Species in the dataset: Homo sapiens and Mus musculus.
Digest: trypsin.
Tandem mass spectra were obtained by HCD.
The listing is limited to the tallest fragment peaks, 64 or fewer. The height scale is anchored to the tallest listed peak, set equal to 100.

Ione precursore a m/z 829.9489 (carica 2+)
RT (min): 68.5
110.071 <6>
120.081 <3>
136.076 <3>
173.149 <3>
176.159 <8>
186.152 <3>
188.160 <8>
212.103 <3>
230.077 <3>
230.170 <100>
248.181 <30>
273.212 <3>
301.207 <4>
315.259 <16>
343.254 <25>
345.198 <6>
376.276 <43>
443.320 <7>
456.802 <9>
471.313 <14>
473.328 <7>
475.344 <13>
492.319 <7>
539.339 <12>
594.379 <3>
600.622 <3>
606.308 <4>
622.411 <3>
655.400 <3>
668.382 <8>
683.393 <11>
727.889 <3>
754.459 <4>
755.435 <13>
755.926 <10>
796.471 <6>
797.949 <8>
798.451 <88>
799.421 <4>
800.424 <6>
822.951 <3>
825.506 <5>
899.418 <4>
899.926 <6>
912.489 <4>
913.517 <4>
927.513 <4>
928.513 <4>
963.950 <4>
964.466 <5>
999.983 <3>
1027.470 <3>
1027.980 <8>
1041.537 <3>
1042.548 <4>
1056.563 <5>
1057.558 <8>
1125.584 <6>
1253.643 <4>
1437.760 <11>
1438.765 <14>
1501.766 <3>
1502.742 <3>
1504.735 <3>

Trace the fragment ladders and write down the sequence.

For the precursor at m/z 829.9489 in charge state 2+, the neutral mass is 1657.883 Da.

y series (read from the C-terminus; start 19.018, water plus a proton):
y1 376.276: +357.258 = K(+229.16)
y2 539.339: +163.063 = Y
y3 668.382: +129.043 = E
y4 799.421: +131.039 = M
Taking the last y ion from MH+ leaves 859.47 = residues left unassigned

The b ions, taken from the N-terminus, build up from a proton (1.007):
b1 343.254: +342.247 = L/I with the terminal +229.16
b2 471.313: +128.059 = Q

Joining the ladders at b 471.313 and y 799.421: 389.16 = residues left unassigned

Result: (+229.16)-LQ{389.16}MEYK(+229.16), incomplete where a mass is shown. I and L are not distinguished.

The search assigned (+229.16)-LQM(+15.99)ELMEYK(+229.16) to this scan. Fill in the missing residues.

The gap of 389.16 is M(+15.99)EL, calculated 389.162.
The whole peptide comes to 1657.882 Da, against 1657.883 measured.

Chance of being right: 0.90
Close rivals: (+229.16)-LQMELM(+15.99)EYK(+229.16) [0.05]
Peak assignments (top candidate):
y1	376.276
y2	539.339
y3	668.382
y4	799.421
b1	343.254
b2	471.313
b4-CH4SO	683.393
b6-CH4SO	927.513
b7-CH4SO	1056.563
a1	315.259
a2	443.320
precursor-CH4SO++	797.949
Imm-Y	136.076
cleaved tag	230.170
b6-CH4SO isotope	928.513